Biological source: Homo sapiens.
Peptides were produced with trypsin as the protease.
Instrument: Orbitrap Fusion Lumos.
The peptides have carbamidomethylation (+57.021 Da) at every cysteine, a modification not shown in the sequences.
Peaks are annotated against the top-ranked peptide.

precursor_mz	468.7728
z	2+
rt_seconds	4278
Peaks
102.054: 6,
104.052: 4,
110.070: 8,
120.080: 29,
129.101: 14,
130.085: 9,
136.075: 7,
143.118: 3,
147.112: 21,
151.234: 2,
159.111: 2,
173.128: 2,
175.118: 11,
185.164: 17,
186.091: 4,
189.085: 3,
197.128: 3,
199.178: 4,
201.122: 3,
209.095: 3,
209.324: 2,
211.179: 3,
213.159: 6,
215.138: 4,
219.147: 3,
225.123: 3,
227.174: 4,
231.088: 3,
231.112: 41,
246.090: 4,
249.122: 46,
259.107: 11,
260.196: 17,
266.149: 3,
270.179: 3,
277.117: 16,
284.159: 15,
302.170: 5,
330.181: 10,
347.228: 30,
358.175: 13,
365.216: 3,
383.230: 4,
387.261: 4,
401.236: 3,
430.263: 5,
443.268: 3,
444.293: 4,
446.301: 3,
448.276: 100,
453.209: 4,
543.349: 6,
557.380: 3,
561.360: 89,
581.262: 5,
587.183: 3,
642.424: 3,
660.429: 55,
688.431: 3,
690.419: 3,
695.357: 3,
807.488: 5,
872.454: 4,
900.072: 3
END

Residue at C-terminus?
Lysine, i.e. K.

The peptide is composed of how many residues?
8 amino acid residues.

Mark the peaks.
- y4, 448.276
- y5, 561.360
- y6, 660.429
- a2, 249.122
- y3, 347.228
- F immonium, 120.080
- y1, 147.112
- VI-CO internal, 185.164
- y2, 260.196
- b2, 277.117
- ITS-H2O internal, 284.159
- y1-H2O, 129.101
- b3-H2O, 358.175
- b2-H2O, 259.107
- y1-NH3, 130.085
- a1, 102.054
- y5-H2O, 543.349
- VI internal, 213.159
- y4-H2O, 430.263
- ITS internal, 302.170
- y7, 807.488
- IT internal, 215.138
- TS internal, 189.085
- SL internal, 201.122
- VITS internal, 401.236
- IT-H2O internal, 197.128
- SL-CO internal, 173.128

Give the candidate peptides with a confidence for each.
EFVITSLK (99%)